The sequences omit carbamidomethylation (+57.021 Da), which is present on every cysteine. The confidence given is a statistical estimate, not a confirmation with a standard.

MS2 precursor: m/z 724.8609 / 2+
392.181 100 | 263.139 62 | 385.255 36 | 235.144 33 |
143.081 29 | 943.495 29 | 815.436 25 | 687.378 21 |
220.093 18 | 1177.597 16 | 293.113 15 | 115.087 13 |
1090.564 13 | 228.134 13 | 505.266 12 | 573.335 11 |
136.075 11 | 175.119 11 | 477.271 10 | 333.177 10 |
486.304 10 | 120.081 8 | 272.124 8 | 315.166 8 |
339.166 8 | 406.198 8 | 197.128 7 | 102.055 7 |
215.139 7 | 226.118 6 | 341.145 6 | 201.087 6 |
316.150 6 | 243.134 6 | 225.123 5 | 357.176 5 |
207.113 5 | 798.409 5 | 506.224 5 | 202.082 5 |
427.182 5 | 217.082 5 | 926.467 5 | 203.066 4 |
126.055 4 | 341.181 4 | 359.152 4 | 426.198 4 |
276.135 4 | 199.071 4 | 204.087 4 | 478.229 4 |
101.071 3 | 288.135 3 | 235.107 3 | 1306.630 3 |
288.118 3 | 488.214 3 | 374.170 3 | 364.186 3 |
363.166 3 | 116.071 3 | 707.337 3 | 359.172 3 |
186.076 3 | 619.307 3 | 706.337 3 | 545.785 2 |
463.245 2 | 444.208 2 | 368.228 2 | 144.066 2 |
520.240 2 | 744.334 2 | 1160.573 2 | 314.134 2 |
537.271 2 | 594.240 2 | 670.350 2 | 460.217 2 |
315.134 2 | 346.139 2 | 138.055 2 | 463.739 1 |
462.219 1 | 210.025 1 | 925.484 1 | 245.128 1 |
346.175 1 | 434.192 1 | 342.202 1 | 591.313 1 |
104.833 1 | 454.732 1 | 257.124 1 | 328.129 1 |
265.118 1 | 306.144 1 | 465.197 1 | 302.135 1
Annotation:
* 101.071 = Imm-Q
* 102.055 = Imm-E
* 115.087 = a(2)
* 120.081 = Imm-F
* 143.081 = b(2)
* 175.119 = y(1)
* 272.124 = b(3)
* 288.118 = int(AES)
* 341.145 = b(4)-18
* 359.152 = b(4)
* 363.166 = int(SFQ)
* 368.228 = y(3)-17
* 385.255 = y(3)
* 463.245 = y(8)-18^2
* 463.739 = y(8)-17^2
* 478.229 = a(5)
* 486.304 = y(4)
* 488.214 = b(5)-18
* 506.224 = b(5)
* 537.271 = y(9)-17^2
* 545.785 = y(9)^2
* 573.335 = y(5)
* 670.350 = y(6)-17
* 687.378 = y(6)
* 744.334 = b(7)-18
* 798.409 = y(7)-17
* 815.436 = y(7)
* 925.484 = y(8)-18
* 926.467 = y(8)-17
* 943.495 = y(8)
* 1090.564 = y(9)
* 1160.573 = y(10)-17
* 1177.597 = y(10)
* 1306.630 = y(11)
Match: AAESFQQNSTPIR
Confidence: very high
Alternative assignments: none in contention
Molecular formula: C61H97N19O22 | Calculated mass: 1447.7056 Da | Matched intensity: 39% | Bond coverage: 10 of 12 | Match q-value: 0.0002 | From protein: Uncharacterized protein (PLOB_00009126, A0ABN8QUL3) | Residues: 325-337 | Taxon: Porites lobata | Observed mass: 1447.707 Da

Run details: The analysed material came from Porites lobata. Conditions of this sample: material: coral fragment; extract: host S9 post-mitochondrial protein fraction, tryptic digest. Protein cleavage by trypsin. The fragmentation method was HCD, and the measurements were made on Q Exactive.